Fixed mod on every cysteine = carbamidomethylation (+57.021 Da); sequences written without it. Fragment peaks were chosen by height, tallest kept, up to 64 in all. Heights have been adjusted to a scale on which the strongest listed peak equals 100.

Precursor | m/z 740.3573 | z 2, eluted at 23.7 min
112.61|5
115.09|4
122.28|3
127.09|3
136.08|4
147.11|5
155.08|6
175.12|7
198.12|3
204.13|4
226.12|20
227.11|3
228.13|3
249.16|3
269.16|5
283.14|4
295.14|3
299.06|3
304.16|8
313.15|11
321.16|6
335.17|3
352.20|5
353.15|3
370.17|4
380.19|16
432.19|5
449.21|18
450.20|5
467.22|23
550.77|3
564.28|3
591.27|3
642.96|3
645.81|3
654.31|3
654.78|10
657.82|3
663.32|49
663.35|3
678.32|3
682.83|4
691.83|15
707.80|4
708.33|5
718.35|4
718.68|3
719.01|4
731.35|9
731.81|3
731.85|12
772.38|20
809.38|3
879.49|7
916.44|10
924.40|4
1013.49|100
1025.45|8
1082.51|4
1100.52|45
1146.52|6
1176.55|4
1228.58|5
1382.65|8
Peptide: PGPQSPGSPLEEER - high
Modifications: none
Elemental formula: C62H98N18O24
Calculated mass: 1478.7001 Da
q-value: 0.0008
Order taken from the database: G7-S8, P9-E12
Interpreted peaks: 1013.49 -> y9, 663.32 -> y12^2, 1100.52 -> y10, 467.22 -> b5, 772.38 -> y6, 226.12 -> internal-PQ, 449.21 -> b5-18, 380.19 -> b4, 691.83 -> y13^2, 731.85 -> parent-17^2, 313.15 -> internal-PQS, 916.44 -> y8, 731.35 -> parent-18^2, 304.16 -> y2, 1382.65 -> y13, 175.12 -> y1, 155.08 -> b2, 352.20 -> a4, 708.33 -> b8, 1228.58 -> y11, 450.20 -> b5-17, 1082.51 -> y10-18, 1176.55 -> b12, 682.83 -> y13-18^2, 283.14 -> internal-GPQ, 370.17 -> internal-GPQS, 295.14 -> internal-PQS-18, 654.31 -> y12-18^2, 198.12 -> internal-PQ-28, 127.09 -> a2, 564.28 -> b6, 550.77 -> y10^2

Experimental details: The analysed material came from Homo sapiens. Conditions of this sample: material: PBMC-derived macrophages; treatment: IFN-gamma; dose: 10 ng/mL; time: 48 h; medium: RPMI-1640 with 5% human serum and M-CSF. Digestion was done with trypsin. The mass spectrometer used was Orbitrap Exploris 480, with HCD as the fragmentation method.